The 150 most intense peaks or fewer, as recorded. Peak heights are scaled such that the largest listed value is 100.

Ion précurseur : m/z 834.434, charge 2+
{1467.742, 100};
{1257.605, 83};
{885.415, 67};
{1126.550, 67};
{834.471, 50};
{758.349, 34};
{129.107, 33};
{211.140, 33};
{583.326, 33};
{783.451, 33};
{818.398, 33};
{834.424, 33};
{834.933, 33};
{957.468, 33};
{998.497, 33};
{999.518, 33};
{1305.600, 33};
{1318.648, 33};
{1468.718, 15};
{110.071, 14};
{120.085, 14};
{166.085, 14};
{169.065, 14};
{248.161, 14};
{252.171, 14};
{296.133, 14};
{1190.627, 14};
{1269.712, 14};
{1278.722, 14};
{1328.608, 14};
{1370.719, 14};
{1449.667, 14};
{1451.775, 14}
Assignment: LSPLMQLQYQGSFR
Est. probability: 0.90
Close rivals: nothing close
Modified residues: none | Backbone bonds with an ion: 5 of 13 | Order not fixed by the main ion series: L1-S2, P3-L4, Q8-R14
Marked peaks:
m/z 583.326: internal PLMQL
m/z 783.451: b(7)
m/z 834.424: precursor²⁺
m/z 885.415: y(7)
m/z 998.497: y(8)
m/z 1126.550: y(9)
m/z 1257.605: y(10)
m/z 1467.742: y(12)

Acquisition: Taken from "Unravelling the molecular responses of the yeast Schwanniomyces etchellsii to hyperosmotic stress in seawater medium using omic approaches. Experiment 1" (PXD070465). Digest: trypsin. Mass spectrometer: TripleTOF 6600+.